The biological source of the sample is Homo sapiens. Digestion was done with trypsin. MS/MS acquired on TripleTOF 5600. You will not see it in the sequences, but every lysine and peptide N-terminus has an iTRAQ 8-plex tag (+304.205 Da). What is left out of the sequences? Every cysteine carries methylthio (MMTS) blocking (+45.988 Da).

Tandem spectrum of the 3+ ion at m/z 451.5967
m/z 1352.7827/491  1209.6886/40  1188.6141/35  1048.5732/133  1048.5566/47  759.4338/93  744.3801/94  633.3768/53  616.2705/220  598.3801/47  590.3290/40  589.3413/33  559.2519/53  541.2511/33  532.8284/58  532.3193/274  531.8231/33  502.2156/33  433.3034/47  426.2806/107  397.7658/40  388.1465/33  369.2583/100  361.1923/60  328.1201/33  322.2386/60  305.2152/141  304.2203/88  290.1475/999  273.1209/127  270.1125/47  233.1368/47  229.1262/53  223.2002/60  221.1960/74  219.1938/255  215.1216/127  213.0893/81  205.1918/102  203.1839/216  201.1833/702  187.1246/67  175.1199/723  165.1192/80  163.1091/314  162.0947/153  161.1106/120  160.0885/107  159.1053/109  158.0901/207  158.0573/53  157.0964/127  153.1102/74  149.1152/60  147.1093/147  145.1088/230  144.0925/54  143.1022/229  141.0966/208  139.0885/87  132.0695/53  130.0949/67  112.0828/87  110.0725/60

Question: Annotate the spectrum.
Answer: y1-NH3+ 158.0901; y1+ 175.1199; y2-NH3+ 273.1209; y2+ 290.1475; b1++ 369.2583; y3-NH3+ 388.1465; b2++ 397.7658; b3++ 426.2806; y4+ 502.2156; b5++ 532.3193; y5+ 559.2519; y6+ 616.2705

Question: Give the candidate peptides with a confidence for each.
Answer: KGGPDDR
Posterior probability: 0.99

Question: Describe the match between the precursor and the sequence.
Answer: The m/z should be 451.5963 in theory, so the error is +1.0 ppm.

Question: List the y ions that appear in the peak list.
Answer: y1, y2, y4, y5 and y6.